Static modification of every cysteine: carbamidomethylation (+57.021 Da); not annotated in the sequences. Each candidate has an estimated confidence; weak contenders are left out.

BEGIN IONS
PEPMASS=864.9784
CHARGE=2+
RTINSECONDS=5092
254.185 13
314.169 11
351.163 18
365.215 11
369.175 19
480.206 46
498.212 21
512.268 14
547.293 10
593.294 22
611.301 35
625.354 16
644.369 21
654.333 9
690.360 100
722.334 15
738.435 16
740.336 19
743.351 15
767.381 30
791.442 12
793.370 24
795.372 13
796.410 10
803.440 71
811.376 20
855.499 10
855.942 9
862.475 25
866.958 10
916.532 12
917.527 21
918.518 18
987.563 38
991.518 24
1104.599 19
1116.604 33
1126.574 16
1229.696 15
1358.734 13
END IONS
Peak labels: b2 (254.185), b3-H2O (365.215), b4 (512.268), b5 (625.354), y5 (644.369), b6 (738.435), y6 (791.442), y7 (862.475), y8 (991.518), y9 (1104.599)
ID: [Delta:H(2)C(2)]-VKEEIIEAFVQELR
Chance of being right: 0.80
Other contenders: none of these (confidence 0.20)
Precursor neutral mass: 1727.942 Da

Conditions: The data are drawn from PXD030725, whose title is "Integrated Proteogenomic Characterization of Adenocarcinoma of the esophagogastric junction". Sample source (organism): Homo sapiens. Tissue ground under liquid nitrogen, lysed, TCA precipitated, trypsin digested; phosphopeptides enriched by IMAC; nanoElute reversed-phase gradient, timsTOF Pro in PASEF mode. Experimental condition: material: esophagogastric junction tissue. Enzyme: trypsin.